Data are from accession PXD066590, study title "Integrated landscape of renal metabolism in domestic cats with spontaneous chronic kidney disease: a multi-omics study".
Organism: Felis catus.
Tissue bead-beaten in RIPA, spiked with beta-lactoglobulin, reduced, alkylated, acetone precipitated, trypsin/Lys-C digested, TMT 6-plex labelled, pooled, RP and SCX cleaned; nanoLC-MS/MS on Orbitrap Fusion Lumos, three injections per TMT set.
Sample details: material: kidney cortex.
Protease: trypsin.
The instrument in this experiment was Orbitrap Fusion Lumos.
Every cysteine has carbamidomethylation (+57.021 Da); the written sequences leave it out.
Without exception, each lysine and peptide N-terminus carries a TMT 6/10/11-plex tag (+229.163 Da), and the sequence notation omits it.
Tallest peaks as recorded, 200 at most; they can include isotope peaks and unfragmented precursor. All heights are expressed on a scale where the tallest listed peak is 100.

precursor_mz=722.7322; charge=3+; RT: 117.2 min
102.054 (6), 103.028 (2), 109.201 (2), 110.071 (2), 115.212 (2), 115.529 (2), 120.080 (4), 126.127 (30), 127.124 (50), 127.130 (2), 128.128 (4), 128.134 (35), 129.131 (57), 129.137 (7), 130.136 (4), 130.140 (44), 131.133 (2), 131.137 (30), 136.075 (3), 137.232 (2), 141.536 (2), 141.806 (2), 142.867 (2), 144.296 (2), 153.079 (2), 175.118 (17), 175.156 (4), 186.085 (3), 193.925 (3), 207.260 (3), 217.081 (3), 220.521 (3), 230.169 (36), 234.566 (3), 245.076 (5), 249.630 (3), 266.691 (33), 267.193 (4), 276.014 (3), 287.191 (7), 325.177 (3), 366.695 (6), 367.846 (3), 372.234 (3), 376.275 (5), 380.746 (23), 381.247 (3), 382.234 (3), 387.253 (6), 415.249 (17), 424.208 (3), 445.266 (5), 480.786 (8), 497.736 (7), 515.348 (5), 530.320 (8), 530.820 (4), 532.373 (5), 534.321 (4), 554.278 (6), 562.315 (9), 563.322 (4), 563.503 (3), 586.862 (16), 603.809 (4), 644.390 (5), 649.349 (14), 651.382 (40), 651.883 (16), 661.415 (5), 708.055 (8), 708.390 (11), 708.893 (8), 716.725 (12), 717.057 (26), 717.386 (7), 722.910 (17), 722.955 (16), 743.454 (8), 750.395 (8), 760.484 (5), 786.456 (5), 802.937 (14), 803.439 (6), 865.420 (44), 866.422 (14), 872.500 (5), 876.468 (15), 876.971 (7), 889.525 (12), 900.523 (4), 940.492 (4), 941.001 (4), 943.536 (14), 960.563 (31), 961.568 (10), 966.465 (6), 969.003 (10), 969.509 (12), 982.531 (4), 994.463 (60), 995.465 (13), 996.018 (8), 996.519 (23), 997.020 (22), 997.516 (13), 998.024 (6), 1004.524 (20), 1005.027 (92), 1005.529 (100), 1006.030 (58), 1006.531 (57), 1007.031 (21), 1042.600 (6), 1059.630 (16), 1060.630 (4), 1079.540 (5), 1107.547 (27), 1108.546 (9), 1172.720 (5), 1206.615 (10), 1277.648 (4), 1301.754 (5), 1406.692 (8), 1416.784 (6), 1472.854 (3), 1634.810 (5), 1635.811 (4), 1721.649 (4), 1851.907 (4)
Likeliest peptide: GQFSTDELVAEVEKR
P(correct): 0.99
Mods: only the fixed ones; Chemical formula: C89[13C]8H158N22[15N]2O31; Explained intensity: 62%; Cleavages seen: 14 of 14; Precursor neutral mass: 2165.175 Da; Stretches of unproven order: none
Annotation: 994.463 [b7]; 129.131 [reporter ion]; 127.124 [reporter ion]; 865.420 [b6]; 130.140 [reporter ion]; 651.382 [y9²⁺]; 230.169 [intact tag]; 128.134 [reporter ion]; 266.691 [y2²⁺]; 960.563 [y6]; 131.137 [reporter ion]; 126.127 [reporter ion]; 1107.547 [b8]; 717.057 [precursor-NH3³⁺]; 380.746 [y4²⁺]; 175.118 [y1]; 415.249 [b2]; 1059.630 [y7]; 586.862 [y8²⁺]; 651.883 [y9²⁺+i]; 876.468 [y13²⁺]; 802.937 [y12²⁺]; 866.422 [b6+i]; 649.349 [b4]; 943.536 [y6-NH3]; 995.465 [b7+i]; 889.525 [y5]; 716.725 [precursor-H2O³⁺]; 1206.615 [b9]; 961.568 [y6+i]; 562.315 [b3]; 1108.546 [b8+i]; 530.320 [y7²⁺]; 1406.692 [b11]; 480.786 [y6²⁺]; 750.395 [b5]; 743.454 [y4-NH3]; 876.971 [y13²⁺+i]; 287.191 [b1]; 717.386 [precursor-NH3³⁺+i]; 129.137 [reporter ion]; 803.439 [y12²⁺+i]; 966.465 [a7]; 1416.784 [y10]; 387.253 [a2]; 102.054 [immonium E]; 1042.600 [y7-NH3]; 760.484 [y4]; 515.348 [y2-NH3]; 532.373 [y2]; 872.500 [y5-NH3]; 661.415 [y3]; 644.390 [y3-NH3]; 1634.810 [b13]; 1172.720 [y8]; 1301.754 [y9]; 245.076 [DE internal]; 445.266 [y5²⁺]; 563.322 [b3+i]; 1277.648 [b10]; 941.001 [y14²⁺+i]; 1060.630 [y7+i]; 530.820 [y7²⁺+i]; 534.321 [a3]; 267.193 [y2²⁺+i]; 1635.811 [b13+i]; 130.136 [reporter ion]; 940.492 [y14²⁺]; 128.128 [reporter ion]; 120.080 [immonium F]; 381.247 [y4²⁺+i]; 217.081 [TD internal]; 372.234 [y4-NH3²⁺]; 127.130 [reporter ion]; 131.133 [reporter ion]